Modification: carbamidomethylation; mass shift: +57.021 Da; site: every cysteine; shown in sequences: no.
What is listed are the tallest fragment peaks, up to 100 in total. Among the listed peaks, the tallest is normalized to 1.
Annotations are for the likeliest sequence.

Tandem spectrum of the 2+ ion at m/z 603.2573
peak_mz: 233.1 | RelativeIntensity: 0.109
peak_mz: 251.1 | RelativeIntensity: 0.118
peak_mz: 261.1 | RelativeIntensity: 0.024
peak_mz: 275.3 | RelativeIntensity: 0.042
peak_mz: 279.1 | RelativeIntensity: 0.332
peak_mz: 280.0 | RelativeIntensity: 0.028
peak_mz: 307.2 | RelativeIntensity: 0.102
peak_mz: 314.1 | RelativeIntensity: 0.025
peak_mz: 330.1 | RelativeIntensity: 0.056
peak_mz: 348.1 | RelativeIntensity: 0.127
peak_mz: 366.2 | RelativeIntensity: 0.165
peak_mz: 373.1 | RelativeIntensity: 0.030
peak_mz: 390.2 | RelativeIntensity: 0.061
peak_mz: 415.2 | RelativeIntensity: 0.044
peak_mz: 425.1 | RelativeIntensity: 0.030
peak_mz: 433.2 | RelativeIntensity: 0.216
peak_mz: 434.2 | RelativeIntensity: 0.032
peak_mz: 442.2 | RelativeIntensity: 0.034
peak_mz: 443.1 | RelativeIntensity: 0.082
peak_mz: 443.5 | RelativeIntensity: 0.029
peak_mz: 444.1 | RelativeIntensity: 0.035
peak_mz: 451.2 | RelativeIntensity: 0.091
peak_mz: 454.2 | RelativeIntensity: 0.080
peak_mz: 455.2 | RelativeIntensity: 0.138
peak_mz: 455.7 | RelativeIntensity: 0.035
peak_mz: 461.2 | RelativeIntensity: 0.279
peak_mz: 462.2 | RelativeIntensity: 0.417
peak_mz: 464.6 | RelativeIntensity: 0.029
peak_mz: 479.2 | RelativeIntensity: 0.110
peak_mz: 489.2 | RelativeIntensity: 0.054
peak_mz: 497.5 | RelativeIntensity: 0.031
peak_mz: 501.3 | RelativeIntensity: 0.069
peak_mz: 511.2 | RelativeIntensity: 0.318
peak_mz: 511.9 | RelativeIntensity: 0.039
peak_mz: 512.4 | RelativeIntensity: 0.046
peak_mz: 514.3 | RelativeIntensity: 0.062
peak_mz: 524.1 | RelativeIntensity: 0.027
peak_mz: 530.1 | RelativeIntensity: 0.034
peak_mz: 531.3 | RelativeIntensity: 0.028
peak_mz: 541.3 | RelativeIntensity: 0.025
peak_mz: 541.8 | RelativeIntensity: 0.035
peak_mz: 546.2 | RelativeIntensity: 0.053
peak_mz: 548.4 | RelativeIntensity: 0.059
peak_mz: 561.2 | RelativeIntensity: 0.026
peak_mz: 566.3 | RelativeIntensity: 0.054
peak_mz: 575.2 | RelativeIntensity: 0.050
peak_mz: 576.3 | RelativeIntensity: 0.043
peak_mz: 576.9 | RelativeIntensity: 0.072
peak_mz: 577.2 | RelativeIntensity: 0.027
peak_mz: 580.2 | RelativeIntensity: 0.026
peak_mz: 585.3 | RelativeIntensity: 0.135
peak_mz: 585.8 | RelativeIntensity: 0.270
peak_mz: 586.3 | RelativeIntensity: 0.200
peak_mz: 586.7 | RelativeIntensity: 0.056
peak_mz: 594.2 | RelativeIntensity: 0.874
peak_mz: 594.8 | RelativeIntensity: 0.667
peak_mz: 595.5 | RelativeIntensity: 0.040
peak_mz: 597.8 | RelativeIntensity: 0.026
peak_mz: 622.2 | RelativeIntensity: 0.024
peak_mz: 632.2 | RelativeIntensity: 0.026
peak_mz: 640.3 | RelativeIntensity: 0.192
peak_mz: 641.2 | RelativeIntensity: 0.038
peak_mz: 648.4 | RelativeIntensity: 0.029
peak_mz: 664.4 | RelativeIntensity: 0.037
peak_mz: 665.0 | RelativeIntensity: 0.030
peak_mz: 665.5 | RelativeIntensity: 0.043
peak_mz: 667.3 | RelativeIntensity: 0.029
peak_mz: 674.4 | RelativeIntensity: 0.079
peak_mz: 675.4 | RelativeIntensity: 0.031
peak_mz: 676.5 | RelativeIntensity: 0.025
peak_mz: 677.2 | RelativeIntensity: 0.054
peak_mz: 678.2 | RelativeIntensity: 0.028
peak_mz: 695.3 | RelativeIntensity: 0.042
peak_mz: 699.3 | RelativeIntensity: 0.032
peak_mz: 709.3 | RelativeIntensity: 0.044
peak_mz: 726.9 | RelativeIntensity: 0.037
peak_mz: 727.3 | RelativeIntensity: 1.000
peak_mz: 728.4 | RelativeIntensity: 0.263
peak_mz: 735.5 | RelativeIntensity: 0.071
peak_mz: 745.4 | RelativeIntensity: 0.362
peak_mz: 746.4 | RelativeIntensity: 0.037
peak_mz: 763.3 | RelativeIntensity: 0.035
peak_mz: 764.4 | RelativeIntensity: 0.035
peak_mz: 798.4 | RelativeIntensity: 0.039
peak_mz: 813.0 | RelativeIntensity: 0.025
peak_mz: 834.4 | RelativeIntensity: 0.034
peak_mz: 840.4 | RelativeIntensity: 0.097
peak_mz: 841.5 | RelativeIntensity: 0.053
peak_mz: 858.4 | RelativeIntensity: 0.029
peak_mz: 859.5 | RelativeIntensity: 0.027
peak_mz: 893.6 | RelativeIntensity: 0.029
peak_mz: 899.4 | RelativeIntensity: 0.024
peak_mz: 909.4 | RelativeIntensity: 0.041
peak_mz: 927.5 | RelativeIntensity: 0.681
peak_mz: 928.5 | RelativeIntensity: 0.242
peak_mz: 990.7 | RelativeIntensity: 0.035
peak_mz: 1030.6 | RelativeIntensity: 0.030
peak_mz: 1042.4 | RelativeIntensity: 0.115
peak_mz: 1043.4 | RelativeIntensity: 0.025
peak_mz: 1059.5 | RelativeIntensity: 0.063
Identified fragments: 307.2 y(2) +CK | 454.2 y(3) +F | 511.2 y(4) +G | 640.3 y(5) +E | 727.3 y(6) +S | 840.4 y(7) +I | 927.5 y(8) +S | 1042.4 y(9) +D | 279.1 b(2) +YD | 366.2 b(3) +S | 479.2 b(4) +I | 566.3 b(5) +S | 695.3 b(6) +E | 899.4 b(8) +GF | 1059.5 b(9) +C | 709.3 y(6)-H2O | 909.4 y(8)-H2O | 455.2 y(8)-H2O++ | 261.1 b(2)-H2O | 348.1 b(3)-H2O | 461.2 b(4)-H2O | 251.1 a(2) | 451.2 a(4) | 594.2 precursor-H2O++ | 641.2 y(5) 13C | 728.4 y(6) 13C | 841.5 y(7) 13C | 928.5 y(8) 13C | 1043.4 y(9) 13C
Suggested sequence: YDSISEGFCK
Estimated probability: 99%
Elemental formula: C52H76N12O19S
Precursor mass error: -5.8 ppm
Matched intensity: 54%
Bond coverage: 9 of 9
From protein: cellulose 1,4-beta-cellobiosidase (non-reducing end) (AB1Y20_002303, A0AB34JAQ8)
Protein positions: 349-358
Species: Prymnesium parvum
Precursor neutral mass: 1204.500 Da
Order not shown by the fragments: none

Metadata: The sample comes from Prymnesium parvum. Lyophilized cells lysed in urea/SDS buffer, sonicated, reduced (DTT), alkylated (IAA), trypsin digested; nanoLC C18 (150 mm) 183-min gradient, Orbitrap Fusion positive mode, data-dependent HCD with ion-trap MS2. Peptides were produced with trypsin as the protease. Peptides were fragmented with CID and the spectra were recorded on Orbitrap Fusion. Fragment m/z values are accurate only to about 0.5.